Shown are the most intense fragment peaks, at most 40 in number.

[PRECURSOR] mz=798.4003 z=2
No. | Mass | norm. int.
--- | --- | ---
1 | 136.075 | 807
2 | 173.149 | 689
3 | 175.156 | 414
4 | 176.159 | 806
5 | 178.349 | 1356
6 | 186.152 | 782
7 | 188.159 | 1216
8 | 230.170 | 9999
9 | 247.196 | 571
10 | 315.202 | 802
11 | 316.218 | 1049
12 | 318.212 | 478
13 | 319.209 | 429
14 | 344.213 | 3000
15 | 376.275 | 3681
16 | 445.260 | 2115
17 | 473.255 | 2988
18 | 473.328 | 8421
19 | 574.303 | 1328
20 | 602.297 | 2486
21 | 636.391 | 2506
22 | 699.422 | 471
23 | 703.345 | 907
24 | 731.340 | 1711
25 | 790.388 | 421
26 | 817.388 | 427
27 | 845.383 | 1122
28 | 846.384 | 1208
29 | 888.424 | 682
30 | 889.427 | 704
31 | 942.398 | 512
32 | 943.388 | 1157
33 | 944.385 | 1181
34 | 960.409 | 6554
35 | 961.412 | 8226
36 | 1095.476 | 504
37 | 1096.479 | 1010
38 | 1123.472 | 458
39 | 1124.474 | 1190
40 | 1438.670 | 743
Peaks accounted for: 376.275 = y1 +K(tmt); 473.328 = y2 +P; 636.391 = y3 +Y; 344.213 = b1 +(tmt)-N; 473.255 = b2 +E; 602.297 = b3 +E; 731.340 = b4 +E; 845.383 = b5 +N; 960.409 = b6 +D; 1123.472 = b7 +Y; 942.398 = b6-H2O; 943.388 = b6-NH3; 316.218 = a1; 445.260 = a2; 574.303 = a3; 703.345 = a4; 817.388 = a5; 1095.476 = a7; 136.075 = Y immonium; 230.170 = whole tag; 846.384 = b5 iso1; 944.385 = b6-NH3 iso1
Ranking:
  (tmt)-NEEENDYPK(tmt), probability 0.99
Molecular formula: C63[13C]8H108N14[15N]2O25
Monoisotopic mass: 1594.7881 Da
Error: -1.3 ppm
Matched intensity: 72%
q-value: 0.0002
Species: Mus musculus
Order not shown by the fragments: none

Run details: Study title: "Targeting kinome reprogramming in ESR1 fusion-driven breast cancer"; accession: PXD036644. Species in the dataset: Homo sapiens and Mus musculus. Recorded for this sample: material: patient-derived xenograft tumor; clinical group: ER-positive breast cancer; fraction: 04. Cleaved with trypsin. Fragmentation: HCD; instrument: LTQ Orbitrap.